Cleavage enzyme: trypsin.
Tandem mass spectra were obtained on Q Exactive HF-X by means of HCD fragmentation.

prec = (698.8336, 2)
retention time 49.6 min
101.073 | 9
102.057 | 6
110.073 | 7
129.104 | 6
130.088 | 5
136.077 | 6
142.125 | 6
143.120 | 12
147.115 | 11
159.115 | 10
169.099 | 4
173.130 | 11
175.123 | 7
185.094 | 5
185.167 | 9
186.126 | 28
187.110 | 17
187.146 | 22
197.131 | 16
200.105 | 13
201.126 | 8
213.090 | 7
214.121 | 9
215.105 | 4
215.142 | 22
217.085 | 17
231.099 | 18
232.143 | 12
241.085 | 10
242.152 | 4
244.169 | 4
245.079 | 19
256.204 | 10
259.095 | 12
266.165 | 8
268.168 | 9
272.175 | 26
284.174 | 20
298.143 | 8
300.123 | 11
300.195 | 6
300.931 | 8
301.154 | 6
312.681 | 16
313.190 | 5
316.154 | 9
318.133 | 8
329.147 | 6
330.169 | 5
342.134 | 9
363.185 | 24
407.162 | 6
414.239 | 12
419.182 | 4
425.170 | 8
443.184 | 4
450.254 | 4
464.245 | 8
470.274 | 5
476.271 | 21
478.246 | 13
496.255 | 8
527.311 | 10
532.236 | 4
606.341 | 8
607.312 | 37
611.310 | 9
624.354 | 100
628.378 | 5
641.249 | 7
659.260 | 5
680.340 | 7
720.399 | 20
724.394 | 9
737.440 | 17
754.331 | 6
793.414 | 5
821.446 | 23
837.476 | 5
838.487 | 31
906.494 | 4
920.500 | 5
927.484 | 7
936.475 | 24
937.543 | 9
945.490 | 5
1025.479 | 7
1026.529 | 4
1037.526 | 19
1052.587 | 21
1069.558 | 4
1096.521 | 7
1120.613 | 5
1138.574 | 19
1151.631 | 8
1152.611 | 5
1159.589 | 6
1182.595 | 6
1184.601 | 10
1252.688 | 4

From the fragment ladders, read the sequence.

The precursor at m/z 698.8336, charge 2+, has a neutral mass of 1395.653 Da.

y ladder, read from the C-terminal end, beginning with water plus a proton (19.018):
y1 175.123: +156.105 = R
y2 232.143: +57.020 = G
y3 363.185: +131.042 = M
y4 476.271: +113.086 = L/I
y5 607.312: +131.041 = M
y6 720.399: +113.087 = L/I
y7 821.446: +101.047 = T
y8 936.475: +115.029 = D
y9 1037.526: +101.051 = T
y10 1138.574: +101.048 = T
Spacing between the final y ion and MH+: 258.09 = a gap consistent with E + E

Sequence with mass gaps: {258.09}TTDTLMLMGR. Each L may be isoleucine.

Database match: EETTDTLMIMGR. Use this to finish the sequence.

The gap of 258.09 is EE, calculated 258.085.
Peptide mass: 1395.637 Da (calculated).

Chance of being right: 0.99
Annotated peaks:
175.12 y1
232.14 y2
363.19 y3
476.27 y4
607.31 y5
720.40 y6
821.45 y7
936.48 y8
1037.53 y9
1138.57 y10
259.10 b2
241.09 b2-18
342.13 b3-18
443.18 b4-18
659.26 b6-18
102.06 a1
231.10 a2
300.12 internal-TTD-18
318.13 internal-TTD
330.17 internal-DTL
419.18 internal-TTDT